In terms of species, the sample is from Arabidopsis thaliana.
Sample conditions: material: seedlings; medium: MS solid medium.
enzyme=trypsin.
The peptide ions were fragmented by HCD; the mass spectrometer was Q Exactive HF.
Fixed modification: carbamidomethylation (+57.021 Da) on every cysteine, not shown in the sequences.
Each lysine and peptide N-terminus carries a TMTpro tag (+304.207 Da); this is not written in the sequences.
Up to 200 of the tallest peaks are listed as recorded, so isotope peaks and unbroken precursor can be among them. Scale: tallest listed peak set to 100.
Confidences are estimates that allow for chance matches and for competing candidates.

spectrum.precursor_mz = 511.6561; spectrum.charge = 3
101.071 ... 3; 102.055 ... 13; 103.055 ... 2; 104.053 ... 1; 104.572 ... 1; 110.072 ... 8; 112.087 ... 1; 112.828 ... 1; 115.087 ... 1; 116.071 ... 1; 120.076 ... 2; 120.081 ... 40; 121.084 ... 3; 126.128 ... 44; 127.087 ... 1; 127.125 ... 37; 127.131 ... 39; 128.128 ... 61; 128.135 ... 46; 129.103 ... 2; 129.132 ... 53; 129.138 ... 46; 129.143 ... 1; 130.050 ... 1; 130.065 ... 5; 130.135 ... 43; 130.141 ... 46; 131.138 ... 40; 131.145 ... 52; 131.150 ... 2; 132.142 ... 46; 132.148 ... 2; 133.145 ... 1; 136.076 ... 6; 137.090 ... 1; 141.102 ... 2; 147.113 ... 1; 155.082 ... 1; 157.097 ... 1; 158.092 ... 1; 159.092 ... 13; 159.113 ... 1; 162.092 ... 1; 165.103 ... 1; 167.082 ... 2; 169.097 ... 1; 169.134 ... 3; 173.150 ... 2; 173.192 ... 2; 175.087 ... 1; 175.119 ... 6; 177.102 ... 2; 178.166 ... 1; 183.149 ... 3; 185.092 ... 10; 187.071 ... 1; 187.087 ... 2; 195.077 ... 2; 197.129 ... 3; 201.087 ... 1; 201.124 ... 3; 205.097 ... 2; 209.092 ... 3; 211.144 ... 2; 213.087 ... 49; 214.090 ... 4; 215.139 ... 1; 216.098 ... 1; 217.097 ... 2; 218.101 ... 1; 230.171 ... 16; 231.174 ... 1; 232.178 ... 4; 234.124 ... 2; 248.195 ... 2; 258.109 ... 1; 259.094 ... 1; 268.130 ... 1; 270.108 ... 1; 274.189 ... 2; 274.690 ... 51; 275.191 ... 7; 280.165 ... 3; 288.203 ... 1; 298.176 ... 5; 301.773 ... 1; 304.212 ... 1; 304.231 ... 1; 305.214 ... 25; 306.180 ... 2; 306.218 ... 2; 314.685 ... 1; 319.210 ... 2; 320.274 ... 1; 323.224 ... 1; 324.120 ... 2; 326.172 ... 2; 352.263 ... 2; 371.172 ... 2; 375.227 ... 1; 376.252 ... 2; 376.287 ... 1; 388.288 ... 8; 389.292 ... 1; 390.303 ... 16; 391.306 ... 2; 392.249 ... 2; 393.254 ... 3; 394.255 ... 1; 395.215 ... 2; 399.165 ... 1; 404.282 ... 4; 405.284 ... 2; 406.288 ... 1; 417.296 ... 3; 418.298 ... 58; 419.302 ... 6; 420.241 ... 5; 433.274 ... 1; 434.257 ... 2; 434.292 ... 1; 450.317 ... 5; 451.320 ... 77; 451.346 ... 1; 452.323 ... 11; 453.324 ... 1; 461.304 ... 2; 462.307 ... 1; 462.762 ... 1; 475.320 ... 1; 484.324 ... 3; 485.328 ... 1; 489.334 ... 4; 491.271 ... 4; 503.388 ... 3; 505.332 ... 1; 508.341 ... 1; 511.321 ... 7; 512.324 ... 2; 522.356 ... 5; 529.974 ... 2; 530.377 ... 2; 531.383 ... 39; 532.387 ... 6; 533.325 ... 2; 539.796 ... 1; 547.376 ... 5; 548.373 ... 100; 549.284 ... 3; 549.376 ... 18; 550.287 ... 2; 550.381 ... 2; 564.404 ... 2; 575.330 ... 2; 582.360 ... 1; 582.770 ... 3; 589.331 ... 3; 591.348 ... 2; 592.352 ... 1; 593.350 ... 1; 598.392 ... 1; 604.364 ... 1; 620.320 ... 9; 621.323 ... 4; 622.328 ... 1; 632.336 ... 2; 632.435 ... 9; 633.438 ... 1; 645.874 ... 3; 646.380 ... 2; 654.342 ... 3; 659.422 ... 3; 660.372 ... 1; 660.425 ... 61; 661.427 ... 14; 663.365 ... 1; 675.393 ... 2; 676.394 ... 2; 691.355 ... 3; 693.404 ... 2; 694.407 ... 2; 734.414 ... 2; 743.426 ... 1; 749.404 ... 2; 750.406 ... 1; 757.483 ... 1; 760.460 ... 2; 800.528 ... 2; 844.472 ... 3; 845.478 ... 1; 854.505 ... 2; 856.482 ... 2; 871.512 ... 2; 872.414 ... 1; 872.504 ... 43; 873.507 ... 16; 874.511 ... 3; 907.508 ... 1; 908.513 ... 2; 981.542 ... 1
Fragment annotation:
ion	m/z
y1	451.320
y2	548.373
y2^2	274.690
b1	418.298
b2	531.383
b3	660.425
b4	757.483
b5	872.504
y1-NH3	434.292
a1	390.303
a2	503.388
a3	632.435
int IP-CO	183.149
int PD-CO	185.092
int IP	211.144
int PD	213.087
int PDI	326.172
E immonium	102.055
whole tag	305.214
tag reporter	126.128
tag reporter	127.125
tag reporter	127.131
tag reporter	128.128
tag reporter	128.135
tag reporter	129.132
tag reporter	129.138
tag reporter	129.143
tag reporter	130.135
tag reporter	130.141
tag reporter	131.138
tag reporter	131.145
tag reporter	131.150
tag reporter	132.142
tag reporter	132.148
tag reporter	133.145
int PD iso1	214.090
y2^2 iso1	275.191
whole tag iso1	306.218
a1 iso1	391.306
b1 iso1	419.302
y1 iso1	452.323
y1 iso2	453.324
b2 iso1	532.387
y2 iso1	549.376
y2 iso2	550.381
a3 iso1	633.438
b3 iso1	661.427
b5 iso1	873.507
b5 iso2	874.511
Peptide: LLEPDIPK
Match confidence: 95%
Formula: C59[13C]14H123N11[15N]4O19 | Cleavages seen: 7 of 7 | Order not fixed by the main ion series: none